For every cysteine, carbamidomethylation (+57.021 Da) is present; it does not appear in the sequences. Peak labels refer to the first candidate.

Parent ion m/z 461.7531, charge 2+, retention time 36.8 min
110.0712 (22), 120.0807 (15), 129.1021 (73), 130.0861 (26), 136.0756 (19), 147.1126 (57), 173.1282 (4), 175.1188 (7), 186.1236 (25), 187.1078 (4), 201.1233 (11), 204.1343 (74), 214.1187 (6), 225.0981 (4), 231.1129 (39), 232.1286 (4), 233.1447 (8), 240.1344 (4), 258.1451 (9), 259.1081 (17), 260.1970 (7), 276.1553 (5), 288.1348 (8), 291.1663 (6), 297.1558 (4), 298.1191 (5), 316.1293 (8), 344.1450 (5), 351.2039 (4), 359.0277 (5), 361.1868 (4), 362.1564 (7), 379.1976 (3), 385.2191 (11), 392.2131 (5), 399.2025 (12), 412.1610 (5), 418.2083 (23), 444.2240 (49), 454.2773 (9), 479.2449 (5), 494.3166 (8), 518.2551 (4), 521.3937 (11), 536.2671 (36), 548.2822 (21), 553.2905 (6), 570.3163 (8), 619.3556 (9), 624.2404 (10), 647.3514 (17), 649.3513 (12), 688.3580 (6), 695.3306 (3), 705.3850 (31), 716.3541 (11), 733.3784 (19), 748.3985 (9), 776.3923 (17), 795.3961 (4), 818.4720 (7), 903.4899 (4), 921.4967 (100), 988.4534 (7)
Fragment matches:
129.1021  y1-18
130.0861  y1-17
136.0756  Y immonium
147.1126  y1
258.1451  y2-18
276.1553  y2
385.2191  b3
548.2822  b4
619.3556  a5
647.3514  b5
748.3985  a6
776.3923  b6
Candidate sequences:
#1 RIDYVEK, 85%
PTMs: none
Explained intensity: 28%
Backbone bonds with an ion: 4 of 6
Neutral mass: 921.492 Da
Stretches of unproven order: R1-D3

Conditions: The proteins were cleaved with trypsin. The experiment used Orbitrap Exploris 480 as its mass spectrometer.